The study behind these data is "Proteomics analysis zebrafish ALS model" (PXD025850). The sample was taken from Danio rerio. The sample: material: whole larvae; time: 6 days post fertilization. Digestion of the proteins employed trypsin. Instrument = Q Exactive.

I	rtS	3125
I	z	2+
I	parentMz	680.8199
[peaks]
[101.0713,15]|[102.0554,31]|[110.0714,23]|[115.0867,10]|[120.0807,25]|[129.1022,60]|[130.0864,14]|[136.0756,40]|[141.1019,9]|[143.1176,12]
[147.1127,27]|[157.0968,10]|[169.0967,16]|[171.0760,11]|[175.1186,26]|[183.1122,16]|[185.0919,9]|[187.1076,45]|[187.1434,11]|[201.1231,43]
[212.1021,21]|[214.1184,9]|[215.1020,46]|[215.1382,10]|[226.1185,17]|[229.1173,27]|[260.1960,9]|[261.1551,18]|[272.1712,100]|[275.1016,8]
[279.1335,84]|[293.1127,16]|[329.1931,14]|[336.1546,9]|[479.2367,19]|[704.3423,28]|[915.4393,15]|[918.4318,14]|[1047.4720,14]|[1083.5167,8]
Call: VDVEYDEHINK - confident, 99%
Molecular formula: C59H89N15O22
Theoretical neutral mass: 1359.6307 Da
Mass error: -4.0 ppm
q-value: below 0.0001
Neutral mass: 1359.625 Da
Order not fixed by the main ion series: V1-D2, Y5-I9
Fragment assignments: [(102.0554, "immonium E"), (110.0714, "immonium H"), (129.1022, "y(1)-H2O"), (130.0864, "y(1)-NH3"), (136.0756, "immonium Y"), (147.1127, "y(1)"), (187.1076, "a(2)"), (215.1020, "b(2)"), (261.1551, "y(2)"), (918.4318, "y(7)"), (1047.4720, "y(8)")]